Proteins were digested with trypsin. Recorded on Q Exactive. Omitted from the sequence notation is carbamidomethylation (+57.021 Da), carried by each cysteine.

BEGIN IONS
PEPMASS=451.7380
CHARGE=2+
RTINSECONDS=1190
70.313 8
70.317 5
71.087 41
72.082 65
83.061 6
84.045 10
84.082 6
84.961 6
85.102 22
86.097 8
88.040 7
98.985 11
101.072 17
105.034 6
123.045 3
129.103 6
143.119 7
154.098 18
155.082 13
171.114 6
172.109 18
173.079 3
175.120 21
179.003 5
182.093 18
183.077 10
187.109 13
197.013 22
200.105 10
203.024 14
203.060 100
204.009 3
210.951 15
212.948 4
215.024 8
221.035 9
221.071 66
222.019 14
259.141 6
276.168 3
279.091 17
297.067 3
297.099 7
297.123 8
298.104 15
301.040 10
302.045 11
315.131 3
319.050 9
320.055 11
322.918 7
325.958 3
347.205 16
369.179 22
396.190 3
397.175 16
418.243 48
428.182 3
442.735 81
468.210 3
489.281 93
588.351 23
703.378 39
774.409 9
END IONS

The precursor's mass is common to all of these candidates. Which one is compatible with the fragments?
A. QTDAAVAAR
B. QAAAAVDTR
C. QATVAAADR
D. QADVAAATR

Answer: D
The b and y ion matches total 2 for A, 5 for B, 4 for C and 10 for D.

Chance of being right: 99%
Ions assigned:
y1 175.120
y2 276.168
y3 347.205
y4 418.243
y5 489.281
y6 588.351
y7 703.378
y8 774.409
b2 200.105
b3 315.131
y2-NH3 259.141
b2-H2O 182.093
b2-NH3 183.077
b3-H2O 297.123
b3-NH3 298.104
b4-H2O 396.190
b4-NH3 397.175
b5-NH3 468.210
a1 101.072
a2 172.109
parent-H2O^2+ 442.735
internal VA-CO 143.119
internal VA 171.114
immonium V 72.082
immonium Q-NH3 84.045
immonium D 88.040